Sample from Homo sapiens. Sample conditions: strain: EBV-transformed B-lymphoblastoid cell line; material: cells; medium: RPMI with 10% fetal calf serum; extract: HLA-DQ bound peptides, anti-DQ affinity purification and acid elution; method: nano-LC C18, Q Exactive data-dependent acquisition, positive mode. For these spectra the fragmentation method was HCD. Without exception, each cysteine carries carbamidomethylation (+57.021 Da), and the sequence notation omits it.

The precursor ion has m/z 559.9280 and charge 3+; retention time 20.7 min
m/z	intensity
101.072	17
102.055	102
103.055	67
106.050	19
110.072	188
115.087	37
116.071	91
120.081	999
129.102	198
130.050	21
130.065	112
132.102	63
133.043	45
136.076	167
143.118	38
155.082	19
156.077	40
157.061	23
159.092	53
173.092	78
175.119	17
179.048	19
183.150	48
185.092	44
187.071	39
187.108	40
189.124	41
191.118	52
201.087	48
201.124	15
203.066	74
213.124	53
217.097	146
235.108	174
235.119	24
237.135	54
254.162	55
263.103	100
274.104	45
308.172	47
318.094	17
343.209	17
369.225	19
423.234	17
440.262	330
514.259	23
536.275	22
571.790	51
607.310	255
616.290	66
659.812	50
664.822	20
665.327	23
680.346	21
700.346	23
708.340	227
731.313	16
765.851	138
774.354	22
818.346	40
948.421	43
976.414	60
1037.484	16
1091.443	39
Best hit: FDSDAASQRMEPRAP (confidence 0.99)
Modifications: none | Calculated mass: 1676.7577 Da | Explained intensity: 57% | Species: Homo sapiens | Observed mass: 1676.762 Da
Marked peaks:
ion	m/z
Q immonium	101.072
E immonium	102.055
y1	116.071
F immonium	120.081
int(DA)	187.071
y2	187.108
int(DS)	203.066
a2	235.108
int(PR)	254.162
b2	263.103
int(SDA)	274.104
int(DSD)	318.094
y3	343.209
y4-NH3	423.234
y4	440.262
y9++	536.275
y10++	571.790
y11++	607.310
y12++	664.822
y12++ 13C	665.327
y6	700.346
y13++	708.340
y14++	765.851